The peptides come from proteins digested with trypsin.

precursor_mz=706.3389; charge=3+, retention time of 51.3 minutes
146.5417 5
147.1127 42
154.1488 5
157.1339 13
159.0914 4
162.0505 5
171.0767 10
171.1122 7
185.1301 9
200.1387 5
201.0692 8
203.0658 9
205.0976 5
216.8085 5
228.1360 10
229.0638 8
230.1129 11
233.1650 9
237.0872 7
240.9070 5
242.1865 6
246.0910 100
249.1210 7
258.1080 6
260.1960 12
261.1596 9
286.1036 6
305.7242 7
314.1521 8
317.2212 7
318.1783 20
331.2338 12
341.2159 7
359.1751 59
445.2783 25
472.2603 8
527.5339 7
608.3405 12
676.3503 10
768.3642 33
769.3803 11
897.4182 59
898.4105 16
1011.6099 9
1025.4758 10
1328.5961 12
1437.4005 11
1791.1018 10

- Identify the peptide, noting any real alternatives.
  MNILFGISDTQEC(+57.02)YNAIK [99%]

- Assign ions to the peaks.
  * 147.1127 = y1 +K
* 260.1960 = y2 +I
* 331.2338 = y3 +A
* 445.2783 = y4 +N
* 608.3405 = y5 +Y
* 768.3642 = y6 +C(+57.02)
* 897.4182 = y7 +E
* 1025.4758 = y8 +Q
* 1328.5961 = y11 +SDT
* 246.0910 = b2 +MN
* 359.1751 = b3 +I
* 472.2603 = b4 +L
* 676.3503 = b6 +FG
* 242.1865 = y2-H2O
* 229.0638 = b2-NH3
* 157.1339 = internal-AI-CO
* 171.1122 = internal-GI
* 185.1301 = internal-AI
* 200.1387 = internal-NI-CO
* 203.0658 = internal-SD
* 205.0976 = internal-FG
* 228.1360 = internal-NI
* 230.1129 = internal-TQ
* 233.1650 = internal-LF-CO
* 258.1080 = internal-QE
* 261.1596 = internal-LF
* 341.2159 = internal-NIL

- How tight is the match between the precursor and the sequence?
  Error in ppm: -1.0 (calculated m/z 706.3396).

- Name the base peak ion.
  The peak at m/z 246.0910 is the ion b2, which here means the first 2 residues (MN), charge 1+.

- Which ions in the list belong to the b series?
  b2, b3, b4 and b6.